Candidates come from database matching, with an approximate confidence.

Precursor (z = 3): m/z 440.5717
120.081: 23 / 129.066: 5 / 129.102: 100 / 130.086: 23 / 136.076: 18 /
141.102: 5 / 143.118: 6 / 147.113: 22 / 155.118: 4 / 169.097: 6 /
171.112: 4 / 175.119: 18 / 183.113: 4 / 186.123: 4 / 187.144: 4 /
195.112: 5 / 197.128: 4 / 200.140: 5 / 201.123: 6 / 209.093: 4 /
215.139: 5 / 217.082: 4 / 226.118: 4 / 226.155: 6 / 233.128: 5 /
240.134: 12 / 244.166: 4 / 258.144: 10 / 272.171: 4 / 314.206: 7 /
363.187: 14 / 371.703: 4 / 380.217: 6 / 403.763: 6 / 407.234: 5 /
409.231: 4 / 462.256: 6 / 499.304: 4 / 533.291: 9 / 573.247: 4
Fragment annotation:
147.113  y1
363.187  y3
462.256  y4
533.291  y5
129.102  y1-H2O
130.086  y1-NH3
258.144  y2-H2O
226.118  b2-NH3
136.076  imm Y
Peptide matches:
1. NKRQPYAVSEK | high
Elemental formula: C57H94N18O18 | Precursor mass error: -4.6 ppm | Intensity explained: 52% | Backbone bonds with an ion: 4 of 10 | Measured neutral mass: 1318.693 Da

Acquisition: Proteins were digested with trypsin. MS/MS on Q Exactive, fragmentation by HCD.